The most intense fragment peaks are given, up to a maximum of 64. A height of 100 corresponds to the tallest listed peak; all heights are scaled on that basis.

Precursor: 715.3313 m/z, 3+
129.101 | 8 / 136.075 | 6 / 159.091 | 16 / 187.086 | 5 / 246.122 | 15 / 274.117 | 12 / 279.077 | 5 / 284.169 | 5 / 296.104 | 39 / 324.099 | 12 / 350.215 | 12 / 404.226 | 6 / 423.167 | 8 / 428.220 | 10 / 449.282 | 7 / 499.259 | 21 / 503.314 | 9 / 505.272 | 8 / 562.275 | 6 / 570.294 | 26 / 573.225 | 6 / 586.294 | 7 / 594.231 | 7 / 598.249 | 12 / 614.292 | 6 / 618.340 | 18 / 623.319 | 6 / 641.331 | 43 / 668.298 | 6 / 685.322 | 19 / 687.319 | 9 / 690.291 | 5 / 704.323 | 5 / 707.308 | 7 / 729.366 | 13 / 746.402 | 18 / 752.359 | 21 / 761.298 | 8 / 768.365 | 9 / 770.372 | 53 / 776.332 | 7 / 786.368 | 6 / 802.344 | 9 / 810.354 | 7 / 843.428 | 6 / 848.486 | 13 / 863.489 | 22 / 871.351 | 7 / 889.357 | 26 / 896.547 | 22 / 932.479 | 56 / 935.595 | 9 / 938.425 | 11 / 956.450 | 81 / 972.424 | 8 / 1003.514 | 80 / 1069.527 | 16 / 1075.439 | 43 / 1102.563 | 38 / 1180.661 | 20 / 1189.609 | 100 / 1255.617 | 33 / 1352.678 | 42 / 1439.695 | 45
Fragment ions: 129.101 (y1-H2O+); 159.091 (Imm-W); 246.122 (a2+); 274.117 (b2+); 284.169 (y2+); 428.220 (y4+); 499.259 (y5+); 570.294 (y6+); 623.319 (y7-H2O+); 641.331 (y7+); 752.359 (y8-H2O+); 761.298 (b6+); 770.372 (y8+); 871.351 (b7-H2O+); 889.357 (b7+); 956.450 (y9+); 1069.527 (y10+); 1075.439 (b8+); 1255.617 (y11+)
Candidates:
1) SWEDDKQWLWEAAAGSHK [99%]
Bonds covered: 11 of 17
Protein: Heat shock protein 90 (PPAR00522_LOCUS21961, A0A7S0YTP6)
Protein positions: 52-69
Precursor neutral mass: 2142.972 Da
Stretches of unproven order: S1-W2, E3-K6, G15-S16, H17-K18

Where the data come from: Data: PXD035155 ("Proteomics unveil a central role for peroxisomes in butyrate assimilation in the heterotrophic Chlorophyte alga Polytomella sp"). The sample was obtained from Polytomella sp. SAG 198.80. The sample: strain: SAG 198.80; material: cells; medium: HAP medium with acetate (1 gC/L); time: exponential growth phase. Peptides were produced with trypsin as the protease. Mass spectrometer: Q Exactive HF.